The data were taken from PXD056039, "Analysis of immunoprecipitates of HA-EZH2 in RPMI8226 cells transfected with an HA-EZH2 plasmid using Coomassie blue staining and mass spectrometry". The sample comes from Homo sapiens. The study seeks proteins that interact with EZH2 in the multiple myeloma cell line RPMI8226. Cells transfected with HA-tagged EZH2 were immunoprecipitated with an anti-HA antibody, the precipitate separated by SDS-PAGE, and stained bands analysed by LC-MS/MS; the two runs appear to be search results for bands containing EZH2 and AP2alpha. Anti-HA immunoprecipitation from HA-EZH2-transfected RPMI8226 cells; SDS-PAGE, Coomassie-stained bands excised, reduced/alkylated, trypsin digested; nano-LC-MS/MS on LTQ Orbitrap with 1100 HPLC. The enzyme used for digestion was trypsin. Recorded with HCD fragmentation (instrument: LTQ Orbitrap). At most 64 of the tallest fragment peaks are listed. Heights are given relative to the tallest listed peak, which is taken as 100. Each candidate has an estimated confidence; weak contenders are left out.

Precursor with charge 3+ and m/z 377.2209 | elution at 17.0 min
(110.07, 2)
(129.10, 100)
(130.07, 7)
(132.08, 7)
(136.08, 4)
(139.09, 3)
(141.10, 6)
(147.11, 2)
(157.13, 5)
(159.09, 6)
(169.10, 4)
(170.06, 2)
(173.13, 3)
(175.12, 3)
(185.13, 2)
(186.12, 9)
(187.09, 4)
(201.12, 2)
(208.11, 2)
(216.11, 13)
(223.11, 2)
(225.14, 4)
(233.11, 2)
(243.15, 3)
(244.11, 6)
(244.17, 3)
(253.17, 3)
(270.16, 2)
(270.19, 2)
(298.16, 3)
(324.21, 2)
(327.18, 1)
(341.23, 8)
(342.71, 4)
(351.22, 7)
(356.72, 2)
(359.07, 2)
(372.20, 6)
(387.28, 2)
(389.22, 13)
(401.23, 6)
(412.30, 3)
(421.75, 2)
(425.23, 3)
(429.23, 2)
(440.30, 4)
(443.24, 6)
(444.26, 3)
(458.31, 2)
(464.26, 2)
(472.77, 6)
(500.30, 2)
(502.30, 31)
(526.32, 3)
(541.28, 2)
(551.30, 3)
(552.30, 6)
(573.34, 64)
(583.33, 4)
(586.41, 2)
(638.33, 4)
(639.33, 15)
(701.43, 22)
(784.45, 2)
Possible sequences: {"KNKWIVEGR": "fair, 75%"}
Peaks accounted for: 175.12 = y1, 573.34 = y5, 444.26 = y7(2+), 243.15 = b2, 186.12 = b3(2+), 225.14 = b2-H2O, 270.16 = b4-H2O(2+), 429.23 = internal-NKW, 159.09 = immonium W